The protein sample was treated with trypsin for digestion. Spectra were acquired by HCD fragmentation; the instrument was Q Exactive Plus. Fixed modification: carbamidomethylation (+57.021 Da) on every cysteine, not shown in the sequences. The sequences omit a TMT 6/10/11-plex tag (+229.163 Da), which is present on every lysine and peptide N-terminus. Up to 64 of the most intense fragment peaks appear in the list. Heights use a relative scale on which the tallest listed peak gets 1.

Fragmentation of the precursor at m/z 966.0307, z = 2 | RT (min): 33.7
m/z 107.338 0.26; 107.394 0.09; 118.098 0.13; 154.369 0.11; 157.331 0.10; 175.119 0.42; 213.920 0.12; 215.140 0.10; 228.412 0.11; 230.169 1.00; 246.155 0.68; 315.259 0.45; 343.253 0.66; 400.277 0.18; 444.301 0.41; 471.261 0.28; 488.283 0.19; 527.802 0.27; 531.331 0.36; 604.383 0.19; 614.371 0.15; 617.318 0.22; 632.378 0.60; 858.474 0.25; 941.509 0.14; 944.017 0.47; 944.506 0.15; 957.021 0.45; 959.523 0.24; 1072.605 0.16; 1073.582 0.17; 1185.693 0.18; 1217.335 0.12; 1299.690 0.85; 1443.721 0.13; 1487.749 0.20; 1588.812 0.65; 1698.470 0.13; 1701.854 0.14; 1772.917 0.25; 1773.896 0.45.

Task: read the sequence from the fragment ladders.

Precursor m/z 966.0307 at 2+ works out to 1930.047 Da neutral mass.

y fragments, read from the C-terminus, starting with one water and one proton (19.018):
y1 175.119: +156.101 = R
y2 246.155: +71.036 = A
y4 488.283: +242.128 = a mass that would fit E + L/I
y5 617.318: +129.035 = E
y? 1073.582: +456.264 = a gap (residues unknown)
y? 1299.690: +226.108 = a mass that would fit E + P
y? 1588.812: +289.122 = a gap (residues unknown)
From the last y ion to the intact peptide (MH+): 342.24 = L/I with the terminal +229.16

b series (read from the N-terminus; start 1.007, a proton):
b1 343.253: +342.246 = L/I with the terminal +229.16
b2 444.301: +101.048 = T
b3 531.331: +87.030 = S
b4 632.378: +101.047 = T
b6 858.474: +226.096 = a mass that would fit E + P
b7 959.523: +101.049 = T
b8 1072.605: +113.082 = L/I
b9 1185.693: +113.088 = L/I

From b 1185.693, y 617.318 and the neutral mass: 129.05 = E

What the steps support is LTST[gap 226.096]TLLEE[gap 242.128]AR; they leave the rest open. L = Leu or Ile.

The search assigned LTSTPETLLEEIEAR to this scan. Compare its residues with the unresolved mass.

- PE: calculated 226.095, observed 226.096
- IE: calculated 242.127, observed 242.128
The whole peptide comes to 1930.046 Da, against 1930.047 measured.

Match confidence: very strong
Ion assignments:
- y1, 175.119
- TL internal, 215.140
- intact tag, 230.169
- y2, 246.155
- a1, 315.259
- b1, 343.253
- b2, 444.301
- y4-NH3, 471.261
- y4, 488.283
- b3, 531.331
- a4, 604.383
- b4-H2O, 614.371
- y5, 617.318
- b4, 632.378
- b6, 858.474
- b7-H2O, 941.509
- prec-H2O 2+, 957.021
- b7, 959.523
- b8, 1072.605
- y9, 1073.582
- b9, 1185.693
- y11, 1299.690
- y13, 1487.749
- y14, 1588.812